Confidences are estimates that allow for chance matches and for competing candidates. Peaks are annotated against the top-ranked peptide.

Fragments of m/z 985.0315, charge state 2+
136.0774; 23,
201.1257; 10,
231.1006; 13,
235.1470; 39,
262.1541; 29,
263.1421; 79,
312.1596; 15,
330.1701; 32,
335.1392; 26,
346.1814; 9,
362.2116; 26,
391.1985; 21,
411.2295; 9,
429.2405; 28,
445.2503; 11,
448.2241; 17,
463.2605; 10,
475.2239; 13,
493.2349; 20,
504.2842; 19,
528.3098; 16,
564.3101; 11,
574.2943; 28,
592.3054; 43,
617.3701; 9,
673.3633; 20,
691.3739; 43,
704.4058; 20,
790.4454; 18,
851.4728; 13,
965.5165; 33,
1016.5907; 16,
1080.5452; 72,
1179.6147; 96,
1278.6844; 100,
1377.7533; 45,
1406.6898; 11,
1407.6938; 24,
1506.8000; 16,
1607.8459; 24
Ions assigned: y_2 +SR 262.15 | y_3 +E 391.20 | y_4 +L 504.28 | y_5 +L 617.37 | y_6 +S 704.41 | y_7 +F 851.47 | y_8 +N 965.52 | y_9 +D 1080.55 | y_10 +V 1179.61 | y_11 +V 1278.68 | y_12 +V 1377.75 | y_13 +E 1506.80 | y_14 +T 1607.85 | b_2 +VY 263.14 | b_3 +V 362.21 | b_4 +T 463.26 | b_5 +E 592.31 | b_6 +V 691.37 | b_7 +V 790.45 | b_4-H2O 445.25 | b_5-H2O 574.29 | b_6-H2O 673.36 | a_2 235.15 | a_5 564.31 | int(VT) 201.13 | int(TE) 231.10 | int(VTE-H2O) 312.16 | int(VTE) 330.17 | int(VTEV) 429.24 | int(YVTE) 493.23 | imm Y 136.08
Interpretation: VYVTEVVVDNFSLLESR [99%]
Modified residues: none; Mass error: +14.2 ppm; Backbone bonds with an ion: 14 of 16; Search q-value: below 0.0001; Residues whose order the peaks leave open: V1-Y2, S16-R17

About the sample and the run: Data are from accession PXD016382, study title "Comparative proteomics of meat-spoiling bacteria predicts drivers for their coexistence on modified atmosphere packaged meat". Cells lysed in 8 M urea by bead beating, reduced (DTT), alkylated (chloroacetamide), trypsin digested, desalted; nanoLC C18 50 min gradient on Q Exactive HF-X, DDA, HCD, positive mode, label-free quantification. Enzyme used for proteolysis: trypsin. Measured on Q Exactive HF-X (HCD).